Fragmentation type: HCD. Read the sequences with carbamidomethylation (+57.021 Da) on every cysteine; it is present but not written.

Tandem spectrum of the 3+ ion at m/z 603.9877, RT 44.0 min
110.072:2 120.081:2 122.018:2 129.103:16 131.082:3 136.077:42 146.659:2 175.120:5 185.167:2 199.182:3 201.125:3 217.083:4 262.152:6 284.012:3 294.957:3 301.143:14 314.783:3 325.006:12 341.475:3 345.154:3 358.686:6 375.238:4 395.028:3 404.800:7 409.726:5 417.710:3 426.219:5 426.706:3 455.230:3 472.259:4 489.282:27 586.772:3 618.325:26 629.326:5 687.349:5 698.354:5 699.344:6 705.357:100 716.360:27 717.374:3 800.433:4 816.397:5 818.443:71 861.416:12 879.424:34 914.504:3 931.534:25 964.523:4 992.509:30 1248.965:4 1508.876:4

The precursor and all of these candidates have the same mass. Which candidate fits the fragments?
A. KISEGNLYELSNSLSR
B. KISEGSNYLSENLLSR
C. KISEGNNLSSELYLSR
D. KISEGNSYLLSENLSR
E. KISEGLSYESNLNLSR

D.

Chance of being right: 99%
Labelled peaks: 136.08 (immonium Y) | 175.12 (y1) | 201.13 (int IS) | 217.08 (int SE) | 262.15 (y2) | 358.69 (b7++) | 375.24 (y3) | 409.73 (y7++) | 472.26 (y4-NH3) | 489.28 (y4) | 618.33 (y5) | 629.33 (b6) | 687.35 (y6-H2O) | 698.35 (b7-H2O) | 699.34 (b7-NH3) | 705.36 (y6) | 716.36 (b7) | 800.43 (y7-H2O) | 818.44 (y7) | 861.42 (b8-H2O) | 879.42 (b8) | 914.50 (y8-NH3) | 931.53 (y8) | 964.52 (a9) | 992.51 (b9)